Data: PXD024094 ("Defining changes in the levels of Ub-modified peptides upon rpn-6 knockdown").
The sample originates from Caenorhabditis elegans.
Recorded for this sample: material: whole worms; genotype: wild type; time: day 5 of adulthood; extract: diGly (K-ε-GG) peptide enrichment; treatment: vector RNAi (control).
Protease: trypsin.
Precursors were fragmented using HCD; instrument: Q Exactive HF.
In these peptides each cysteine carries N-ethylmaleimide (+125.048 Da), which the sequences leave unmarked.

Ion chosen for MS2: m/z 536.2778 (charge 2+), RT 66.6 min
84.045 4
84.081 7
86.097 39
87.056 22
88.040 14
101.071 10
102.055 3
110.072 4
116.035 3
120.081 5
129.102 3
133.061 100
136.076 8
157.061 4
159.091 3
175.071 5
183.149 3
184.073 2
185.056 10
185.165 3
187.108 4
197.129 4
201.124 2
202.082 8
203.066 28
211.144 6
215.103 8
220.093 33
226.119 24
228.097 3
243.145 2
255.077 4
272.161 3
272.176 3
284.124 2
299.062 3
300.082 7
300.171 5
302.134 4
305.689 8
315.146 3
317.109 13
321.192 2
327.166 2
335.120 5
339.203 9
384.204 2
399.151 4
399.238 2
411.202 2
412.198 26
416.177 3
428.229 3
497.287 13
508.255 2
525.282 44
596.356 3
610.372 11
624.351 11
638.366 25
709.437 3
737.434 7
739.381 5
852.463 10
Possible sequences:
  IPQWIVDSN - confident
Formula: C49H74N12O15 | Theoretical neutral mass: 1070.5397 Da | Precursor mass error: +1.3 ppm | Share of listed intensity explained: 84% | Backbone bonds with an ion: 7 of 8 | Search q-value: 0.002 | Protein: Vitellogenin-6 (vit-6, P18948) | Position in protein: 1032-1040 | Taxon: Caenorhabditis elegans | Specificity: one end was not made by the enzyme
Interpreted peaks:
y1+	133.061
y2+	220.093
y3+	335.120
b2+	211.144
b3+	339.203
b4+	525.282
b5+	638.366
b6+	737.434
b7+	852.463
y1-NH3+	116.035
y2-H2O+	202.082
y2-NH3+	203.066
y3-H2O+	317.109
y4-H2O+	416.177
b3-H2O+	321.192
b4-NH3+	508.255
a2+	183.149
a4+	497.287
a5+	610.372
a6+	709.437
int VD-CO	187.108
int VD	215.103
int PQ	226.119
int WI-CO	272.176
int VDS-H2O	284.124
int WI	300.171
int VDS	302.134
int QW	315.146
int WIV	399.238
int PQW	412.198
int QWI	428.229
int PQWIV	624.351
int PQWIVD	739.381
imm Q-NH3	84.045
imm L/I	86.097
imm N	87.056
imm D	88.040
imm Q	101.071
imm W	159.091